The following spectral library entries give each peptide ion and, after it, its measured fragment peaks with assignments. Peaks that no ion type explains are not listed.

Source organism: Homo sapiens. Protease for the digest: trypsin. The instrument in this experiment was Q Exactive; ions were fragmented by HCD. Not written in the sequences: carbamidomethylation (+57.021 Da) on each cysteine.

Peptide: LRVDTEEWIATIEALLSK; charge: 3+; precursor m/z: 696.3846
159.092 100 imm(W)
187.144 14 int TI-CO
201.086 10 int EA
215.138 13 int TI
227.174 10 int LL
234.145 16 y2
243.135 9 int IE
314.171 18 int IEA
347.227 18 y3
460.313 12 y4
484.288 10 b4
515.251 12 b8²⁺
531.348 19 y5
660.390 19 y6
714.375 29 b6
815.423 12 a7
843.423 97 b7
874.524 24 y8
945.558 30 y9
1001.498 23 a8
1029.502 64 b8
Match probability: 0.99